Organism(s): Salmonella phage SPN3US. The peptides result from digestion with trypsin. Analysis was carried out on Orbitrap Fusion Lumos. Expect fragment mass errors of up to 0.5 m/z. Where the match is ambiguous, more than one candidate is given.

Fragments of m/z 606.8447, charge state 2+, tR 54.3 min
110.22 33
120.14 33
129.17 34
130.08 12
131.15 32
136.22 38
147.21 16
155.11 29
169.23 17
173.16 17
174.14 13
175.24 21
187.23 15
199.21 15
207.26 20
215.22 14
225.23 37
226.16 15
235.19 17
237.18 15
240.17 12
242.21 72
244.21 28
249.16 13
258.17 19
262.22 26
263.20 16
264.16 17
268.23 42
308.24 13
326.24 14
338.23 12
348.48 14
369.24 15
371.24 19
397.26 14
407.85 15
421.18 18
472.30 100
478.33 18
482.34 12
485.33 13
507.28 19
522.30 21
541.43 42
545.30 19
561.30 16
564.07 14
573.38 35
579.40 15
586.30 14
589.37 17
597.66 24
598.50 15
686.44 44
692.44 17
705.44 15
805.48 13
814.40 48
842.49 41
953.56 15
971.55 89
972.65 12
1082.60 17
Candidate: IQEGVLTPIDK
Confidence: 99%
Modifications: none; Elemental formula: C54H93N13O18; Calculated monoisotopic mass: 1211.6762 Da; Matched intensity: 38%; From protein: Uncharacterized protein (SPN3US_0214, G5DEV7); Taxon: Salmonella phage
Assignments:
110.22 33 ?
120.14 33 ?
129.17 34 y1-H2O+
130.08 12 ?
131.15 32 ?
136.22 38 ?
147.21 16 y1+
155.11 29 ?
169.23 17 ?
173.16 17 ?
174.14 13 ?
175.24 21 ?
187.23 15 ?
199.21 15 ?
207.26 20 ?
215.22 14 ?
225.23 37 b2-NH3+
226.16 15 ?
235.19 17 ?
237.18 15 ?
240.17 12 ?
242.21 72 b2+
244.21 28 y2-H2O+
249.16 13 ?
258.17 19 ?
262.22 26 y2+
263.20 16 ?
264.16 17 ?
268.23 42 ?
308.24 13 ?
326.24 14 ?
338.23 12 ?
348.48 14 ?
369.24 15 ?
371.24 19 b3+
397.26 14 ?
407.85 15 ?
421.18 18 ?
472.30 100 y4+
478.33 18 ?
482.34 12 ?
485.33 13 ?
507.28 19 ?
522.30 21 ?
541.43 42 ?
545.30 19 ?
561.30 16 ?
564.07 14 ?
573.38 35 y5+
579.40 15 ?
586.30 14 ?
589.37 17 ?
597.66 24 ?
598.50 15 ?
686.44 44 y6+
692.44 17 ?
705.44 15 ?
805.48 13 ?
814.40 48 ?
842.49 41 y8+
953.56 15 y9-H2O+
971.55 89 y9+
972.65 12 y9+ iso1
1082.60 17 y10-NH3+